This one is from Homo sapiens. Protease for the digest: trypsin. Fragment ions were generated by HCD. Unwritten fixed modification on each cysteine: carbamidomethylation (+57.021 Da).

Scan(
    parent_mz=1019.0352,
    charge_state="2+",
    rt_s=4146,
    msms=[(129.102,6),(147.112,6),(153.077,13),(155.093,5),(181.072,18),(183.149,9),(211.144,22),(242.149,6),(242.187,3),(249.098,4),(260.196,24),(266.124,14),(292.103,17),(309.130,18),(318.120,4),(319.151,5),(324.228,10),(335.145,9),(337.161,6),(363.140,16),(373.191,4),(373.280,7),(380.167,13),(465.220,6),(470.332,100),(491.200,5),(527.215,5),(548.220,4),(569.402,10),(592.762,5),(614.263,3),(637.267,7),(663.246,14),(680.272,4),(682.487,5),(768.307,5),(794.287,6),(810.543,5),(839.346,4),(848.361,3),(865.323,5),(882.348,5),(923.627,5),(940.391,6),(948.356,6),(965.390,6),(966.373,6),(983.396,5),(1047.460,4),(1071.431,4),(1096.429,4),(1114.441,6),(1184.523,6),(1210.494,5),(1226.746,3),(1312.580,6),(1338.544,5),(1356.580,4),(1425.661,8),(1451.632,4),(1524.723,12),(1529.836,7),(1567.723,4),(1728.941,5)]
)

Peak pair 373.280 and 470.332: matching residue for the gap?
The gap comes to 97.052. The residue that fits is proline (P), residue mass 97.053.

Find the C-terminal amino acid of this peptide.
Residue: lysine (K).

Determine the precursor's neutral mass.
Take the m/z, subtract 1.00728, multiply what remains by 2, and you get 2036.056 Da.

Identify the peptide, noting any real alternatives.
(carb)-HQAQGDMATMLQLVPLLK - secure, 99%

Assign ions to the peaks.
  147.112 y1
  260.196 y2
  373.280 y3
  470.332 y4
  569.402 y5
  682.487 y6
  810.543 y7
  923.627 y8
  1226.746 y11
  1529.836 y14
  1728.941 y16
  181.072 b1
  309.130 b2
  380.167 b3
  680.272 b6
  882.348 b8
  983.396 b9
  1114.441 b10
  614.263 b11++
  1567.723 b14
  129.102 y1-H2O
  242.187 y2-H2O
  292.103 b2-NH3
  363.140 b3-NH3
  491.200 b4-NH3
  548.220 b5-NH3
  663.246 b6-NH3
  794.287 b7-NH3
  865.323 b8-NH3
  965.390 b9-H2O
  966.373 b9-NH3
  1096.429 b10-H2O
  1210.494 b11-NH3
  1338.544 b12-NH3
  1451.632 b13-NH3
  153.077 a1
  183.149 internal PL-CO
  211.144 internal PL
  242.149 internal LQ
  324.228 internal PLL
  373.191 internal MLQ

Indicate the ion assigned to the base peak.
It is y4 at m/z 470.332: the last 4 residues (PLLK), charge 1+.

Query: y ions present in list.
y1, y2, y3, y4, y5, y6, y7, y8, y11, y14 and y16.

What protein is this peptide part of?
Cholesterol side-chain cleavage enzyme, mitochondrial (CYP11A1, P05108), residues 361 to 378.

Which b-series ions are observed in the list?
b1, b2, b3, b6, b8, b9, b10, b11 and b14.